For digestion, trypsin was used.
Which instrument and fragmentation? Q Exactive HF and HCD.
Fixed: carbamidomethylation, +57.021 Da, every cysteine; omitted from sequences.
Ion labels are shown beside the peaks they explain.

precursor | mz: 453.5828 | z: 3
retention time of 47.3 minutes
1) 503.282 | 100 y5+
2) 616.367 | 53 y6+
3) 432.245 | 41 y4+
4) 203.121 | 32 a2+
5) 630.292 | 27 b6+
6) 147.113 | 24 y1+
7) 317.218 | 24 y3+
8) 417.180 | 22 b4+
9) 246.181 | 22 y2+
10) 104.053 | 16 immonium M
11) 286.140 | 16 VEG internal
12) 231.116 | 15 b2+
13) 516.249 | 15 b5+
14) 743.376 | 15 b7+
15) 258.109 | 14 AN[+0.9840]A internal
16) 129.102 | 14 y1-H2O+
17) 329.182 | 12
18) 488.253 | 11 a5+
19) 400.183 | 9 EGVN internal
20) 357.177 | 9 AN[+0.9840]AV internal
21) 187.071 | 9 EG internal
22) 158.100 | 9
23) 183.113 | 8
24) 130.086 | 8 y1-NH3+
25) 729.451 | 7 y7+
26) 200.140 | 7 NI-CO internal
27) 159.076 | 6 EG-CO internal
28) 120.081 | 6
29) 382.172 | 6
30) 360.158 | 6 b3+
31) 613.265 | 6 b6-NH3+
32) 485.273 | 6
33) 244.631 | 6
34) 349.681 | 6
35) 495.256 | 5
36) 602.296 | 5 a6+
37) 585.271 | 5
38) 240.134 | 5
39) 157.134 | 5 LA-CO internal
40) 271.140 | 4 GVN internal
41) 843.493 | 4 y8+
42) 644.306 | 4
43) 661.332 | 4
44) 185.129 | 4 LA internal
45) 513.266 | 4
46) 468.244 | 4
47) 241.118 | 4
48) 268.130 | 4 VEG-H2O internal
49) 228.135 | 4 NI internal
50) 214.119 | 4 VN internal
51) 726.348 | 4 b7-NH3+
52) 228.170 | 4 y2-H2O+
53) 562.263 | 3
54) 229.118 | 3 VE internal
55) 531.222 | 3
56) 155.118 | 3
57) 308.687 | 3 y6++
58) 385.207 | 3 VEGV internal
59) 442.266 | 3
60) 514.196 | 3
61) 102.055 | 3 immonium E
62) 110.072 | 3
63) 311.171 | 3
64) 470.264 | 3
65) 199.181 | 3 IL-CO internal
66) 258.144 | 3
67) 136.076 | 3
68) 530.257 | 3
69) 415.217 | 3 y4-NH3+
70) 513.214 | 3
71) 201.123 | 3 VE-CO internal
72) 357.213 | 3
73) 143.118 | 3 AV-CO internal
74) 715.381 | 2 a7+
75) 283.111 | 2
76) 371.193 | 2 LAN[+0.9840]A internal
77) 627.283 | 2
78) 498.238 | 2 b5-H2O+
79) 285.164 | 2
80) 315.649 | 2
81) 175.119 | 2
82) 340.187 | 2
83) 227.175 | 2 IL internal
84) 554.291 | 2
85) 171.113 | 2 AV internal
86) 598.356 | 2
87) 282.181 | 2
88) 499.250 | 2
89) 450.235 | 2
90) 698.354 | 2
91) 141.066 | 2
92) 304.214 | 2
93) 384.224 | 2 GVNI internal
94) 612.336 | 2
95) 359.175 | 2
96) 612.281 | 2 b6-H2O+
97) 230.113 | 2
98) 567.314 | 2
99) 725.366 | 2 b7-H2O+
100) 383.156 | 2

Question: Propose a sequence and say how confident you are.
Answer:
  MVEGVNILAN[+0.9840]AVK (prob. 0.99)

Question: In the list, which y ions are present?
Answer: y1, y2, y3, y4, y5, y6, y7 and y8.

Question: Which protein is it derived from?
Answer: Chaperonin GroEL (groEL, Q0KDR7), residues 16 to 28.